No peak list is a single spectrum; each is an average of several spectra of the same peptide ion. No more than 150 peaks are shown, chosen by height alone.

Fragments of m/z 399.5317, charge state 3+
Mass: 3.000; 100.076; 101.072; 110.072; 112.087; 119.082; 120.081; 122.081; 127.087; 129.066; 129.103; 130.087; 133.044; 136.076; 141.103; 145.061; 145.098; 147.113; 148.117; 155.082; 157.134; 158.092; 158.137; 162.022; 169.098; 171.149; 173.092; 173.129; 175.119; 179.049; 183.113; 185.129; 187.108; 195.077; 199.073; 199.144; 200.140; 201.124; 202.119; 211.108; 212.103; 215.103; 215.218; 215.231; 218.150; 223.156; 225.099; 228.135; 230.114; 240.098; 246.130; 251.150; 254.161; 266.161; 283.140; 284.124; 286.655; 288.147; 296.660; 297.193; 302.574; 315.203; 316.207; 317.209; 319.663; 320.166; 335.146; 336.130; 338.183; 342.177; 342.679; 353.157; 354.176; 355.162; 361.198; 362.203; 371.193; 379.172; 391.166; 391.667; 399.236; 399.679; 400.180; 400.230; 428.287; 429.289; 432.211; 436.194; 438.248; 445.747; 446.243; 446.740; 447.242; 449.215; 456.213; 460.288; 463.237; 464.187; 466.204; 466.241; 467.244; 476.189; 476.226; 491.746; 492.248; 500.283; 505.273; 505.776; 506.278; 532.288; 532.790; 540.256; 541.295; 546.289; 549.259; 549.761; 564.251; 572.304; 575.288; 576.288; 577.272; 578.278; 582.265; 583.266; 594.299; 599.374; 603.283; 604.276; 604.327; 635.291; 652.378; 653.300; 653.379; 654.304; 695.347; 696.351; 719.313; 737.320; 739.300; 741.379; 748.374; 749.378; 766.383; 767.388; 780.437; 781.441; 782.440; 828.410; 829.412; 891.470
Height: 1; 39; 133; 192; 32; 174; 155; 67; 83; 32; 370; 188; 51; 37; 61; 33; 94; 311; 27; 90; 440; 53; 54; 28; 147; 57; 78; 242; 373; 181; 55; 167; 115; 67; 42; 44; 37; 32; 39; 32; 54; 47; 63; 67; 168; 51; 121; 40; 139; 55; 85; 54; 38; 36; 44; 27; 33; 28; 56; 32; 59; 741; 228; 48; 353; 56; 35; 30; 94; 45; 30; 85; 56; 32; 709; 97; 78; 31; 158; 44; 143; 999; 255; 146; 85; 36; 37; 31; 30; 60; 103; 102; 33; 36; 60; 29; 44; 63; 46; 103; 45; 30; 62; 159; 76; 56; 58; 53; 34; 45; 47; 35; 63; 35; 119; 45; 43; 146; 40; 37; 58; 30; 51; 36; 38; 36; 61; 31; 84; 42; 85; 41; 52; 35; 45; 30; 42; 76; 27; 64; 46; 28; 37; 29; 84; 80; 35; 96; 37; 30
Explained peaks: immonium H (110.072), immonium R-NH3 (112.087), y1-NH3 (158.092), y1 (175.119), a2 (187.108), b2 (215.103), y2 (361.198), y2 M+1 (362.203), y5^2+ (371.193), int. GPSH (379.172), b5 (456.213), y7^2+ (463.237), y3 (476.226), y8^2+ (491.746), y8^2+ M+1 (492.248), y9-H2O^2+ (540.256), y9^2+ (549.259), y9^2+ M+1 (549.761), y4 (604.327), y5 (741.379), y6 (828.410), y6 M+1 (829.412)
Potential peptides:
1) VDGPSHKDWR (99%)
Modified residues: none
Calculated monoisotopic mass: 1195.5734 Da
Explained intensity: 19%
Backbone bonds with an ion: 9 of 9
Species: Escherichia coli

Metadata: Derived from Escherichia coli. Fragmentation mode: HCD.